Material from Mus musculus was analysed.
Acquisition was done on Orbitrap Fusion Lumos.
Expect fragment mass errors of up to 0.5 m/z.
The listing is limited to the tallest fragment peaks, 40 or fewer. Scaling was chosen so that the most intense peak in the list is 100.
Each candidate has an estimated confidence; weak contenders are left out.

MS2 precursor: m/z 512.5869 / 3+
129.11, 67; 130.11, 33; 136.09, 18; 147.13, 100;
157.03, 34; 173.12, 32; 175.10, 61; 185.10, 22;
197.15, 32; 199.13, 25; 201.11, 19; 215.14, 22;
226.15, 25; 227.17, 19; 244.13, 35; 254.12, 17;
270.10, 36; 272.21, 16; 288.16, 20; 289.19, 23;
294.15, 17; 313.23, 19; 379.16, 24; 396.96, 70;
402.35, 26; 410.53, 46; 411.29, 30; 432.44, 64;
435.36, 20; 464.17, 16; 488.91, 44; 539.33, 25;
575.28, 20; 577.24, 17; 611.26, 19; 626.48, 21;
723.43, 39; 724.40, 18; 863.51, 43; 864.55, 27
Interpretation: SSSSLLAS[Phospho]PSHIAAK
Confidence: almost certain, 99%
PTMs: phosphorylation on S8
Calculated monoisotopic mass: 1534.7392 Da
Mass error: -0.2 ppm
Matched intensity: 54%
Cleavages seen: 8 of 14
Protein: Extended synaptotagmin-2 (Esyt2, Q3TZZ7)
Location: 660-674
Order not fixed by the main ion series: S3-L6, A7-S8
Fragment annotation: y1-H2O 129.11, y1 147.13, b2-H2O 157.03, b2 175.10, y2-NH3 201.11, b3-H2O 244.13, y3-NH3 272.21, y3 289.19, y8-H3PO4²⁺ or y11³⁺ 396.96, y4 402.35, y9-H3PO4²⁺ 432.44, y10-H3PO4²⁺ 488.91, y5 539.33, b6 575.28, y6 626.48, y7 723.43, y7 13C 724.40